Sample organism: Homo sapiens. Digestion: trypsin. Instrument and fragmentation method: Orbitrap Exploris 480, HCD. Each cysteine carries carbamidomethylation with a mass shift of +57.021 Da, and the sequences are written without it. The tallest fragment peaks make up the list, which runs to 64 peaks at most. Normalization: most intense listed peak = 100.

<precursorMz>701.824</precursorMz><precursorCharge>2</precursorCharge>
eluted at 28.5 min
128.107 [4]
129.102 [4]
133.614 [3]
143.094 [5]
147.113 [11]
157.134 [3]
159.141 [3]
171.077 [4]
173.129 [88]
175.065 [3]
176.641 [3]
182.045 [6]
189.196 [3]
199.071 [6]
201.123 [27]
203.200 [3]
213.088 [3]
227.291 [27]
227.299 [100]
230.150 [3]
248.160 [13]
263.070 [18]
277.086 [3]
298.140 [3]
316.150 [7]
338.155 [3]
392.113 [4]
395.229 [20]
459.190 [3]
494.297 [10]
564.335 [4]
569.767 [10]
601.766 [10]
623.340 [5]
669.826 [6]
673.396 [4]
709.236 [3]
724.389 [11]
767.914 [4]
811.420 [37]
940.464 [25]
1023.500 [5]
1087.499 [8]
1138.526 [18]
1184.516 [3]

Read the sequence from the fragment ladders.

For precursor m/z 701.824 and charge 2+: neutral mass 1401.633 Da.

y ladder, read from the C-terminal end, beginning with water plus a proton (19.018):
y1 147.113: +128.095 = K
y2 248.160: +101.047 = T
y3 395.229: +147.069 = F
y4 494.297: +99.068 = V
y5 623.340: +129.043 = E
y6 724.389: +101.049 = T
y7 811.420: +87.031 = S
y8 940.464: +129.044 = E
y9 1087.499: +147.035 = M(+15.99)
MH+ - last y ion: 315.14 = a gap that fits E + W (order open)

b series, read from the N-terminus, beginning at a proton (1.007):
b2 201.123: +200.116 = a gap that fits L/I + S, or T + V (order open)
b3 316.150: +115.027 = D

What the steps support is [200.116 Da]DM[+15.9949]ESTEVFTK; they leave the rest open.

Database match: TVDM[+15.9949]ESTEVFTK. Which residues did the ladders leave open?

200.116 = TV (calculated 200.116)
Calculated mass 1401.633 Da; observed 1401.633 Da.

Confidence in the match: 99%
Assignments: 129.102 y1-H2O; 147.113 y1; 173.129 a2; 201.123 b2; 230.150 y2-H2O; 248.160 y2; 263.070 int DM[+15.9949]; 277.086 int M[+15.9949]E; 298.140 b3-H2O; 316.150 b3; 392.113 int DM[+15.9949]E; 395.229 y3; 494.297 y4; 569.767 y10-CH4SO++; 601.766 y10++; 623.340 y5; 669.826 precursor-CH4SO++; 724.389 y6; 811.420 y7; 940.464 y8; 1023.500 y9-CH4SO; 1087.499 y9; 1138.526 y10-CH4SO; 1184.516 y10-H2O